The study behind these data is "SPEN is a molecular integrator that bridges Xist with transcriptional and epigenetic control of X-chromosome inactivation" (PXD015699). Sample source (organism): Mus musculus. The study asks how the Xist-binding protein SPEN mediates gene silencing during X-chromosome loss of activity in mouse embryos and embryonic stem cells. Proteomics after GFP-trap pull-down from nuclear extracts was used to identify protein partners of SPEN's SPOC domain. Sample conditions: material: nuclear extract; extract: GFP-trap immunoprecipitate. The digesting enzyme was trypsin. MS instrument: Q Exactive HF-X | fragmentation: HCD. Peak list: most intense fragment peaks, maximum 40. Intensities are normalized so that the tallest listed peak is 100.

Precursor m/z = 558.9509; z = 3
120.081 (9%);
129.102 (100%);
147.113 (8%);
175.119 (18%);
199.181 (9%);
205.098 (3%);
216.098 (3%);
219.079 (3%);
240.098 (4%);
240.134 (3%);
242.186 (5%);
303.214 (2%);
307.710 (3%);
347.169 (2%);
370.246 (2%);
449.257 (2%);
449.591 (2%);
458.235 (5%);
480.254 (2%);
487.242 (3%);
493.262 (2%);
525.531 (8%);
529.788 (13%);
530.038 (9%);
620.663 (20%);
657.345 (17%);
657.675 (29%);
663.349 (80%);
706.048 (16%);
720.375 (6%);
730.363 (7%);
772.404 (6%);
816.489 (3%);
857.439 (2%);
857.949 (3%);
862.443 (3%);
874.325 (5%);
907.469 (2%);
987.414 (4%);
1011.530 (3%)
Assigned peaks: F immonium = 120.081; y1-H2O = 129.102; y1 = 147.113; b2 = 219.079; y2 = 303.214; y12-NH3 2+ = 720.375; y13 2+ = 772.404; y8 = 1011.530
Rank 1: MSQGFINQHTVERK
Reliability: 0.90
Alternative assignments: none in contention
Mods: none
Chemical formula: C71H115N23O22S
Monoisotopic mass: 1673.8308 Da
Bond coverage: 5 of 13
Organism: Mus musculus
Order not fixed by the main ion series: Q3-I6, N7-E12